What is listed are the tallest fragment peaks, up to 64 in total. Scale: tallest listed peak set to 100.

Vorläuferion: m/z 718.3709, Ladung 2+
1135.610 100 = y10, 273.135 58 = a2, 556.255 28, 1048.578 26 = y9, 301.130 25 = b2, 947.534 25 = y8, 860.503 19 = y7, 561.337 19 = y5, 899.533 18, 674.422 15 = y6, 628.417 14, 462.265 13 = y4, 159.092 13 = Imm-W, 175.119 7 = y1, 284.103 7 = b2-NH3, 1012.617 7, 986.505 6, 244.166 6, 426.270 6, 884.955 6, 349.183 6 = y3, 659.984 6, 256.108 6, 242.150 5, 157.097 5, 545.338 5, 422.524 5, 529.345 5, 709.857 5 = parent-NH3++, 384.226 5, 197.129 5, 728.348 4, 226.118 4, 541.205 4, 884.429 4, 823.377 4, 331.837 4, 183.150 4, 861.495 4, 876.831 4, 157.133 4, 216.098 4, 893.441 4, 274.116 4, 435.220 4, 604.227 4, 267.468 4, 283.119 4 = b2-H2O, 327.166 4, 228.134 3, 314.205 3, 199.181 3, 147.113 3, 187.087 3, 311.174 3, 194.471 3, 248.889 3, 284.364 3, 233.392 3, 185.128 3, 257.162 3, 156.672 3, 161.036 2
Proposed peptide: NWSTSWIVLSSR
Conf.: confident, 99%
Formula: C65H98N18O19
Theoretical neutral mass: 1434.7256 Da
Precursor error: +1.2 ppm
Intensity explained: 58%
Bonds covered: 9 of 11

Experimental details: Biological source: Homo sapiens. The sample: strain: NB4; material: cells; medium: RPMI-1640; method: label-free nanoLC-MS/MS, Q Exactive, Top10 HCD. Enzyme used for proteolysis: trypsin. Fragmentation technique: HCD.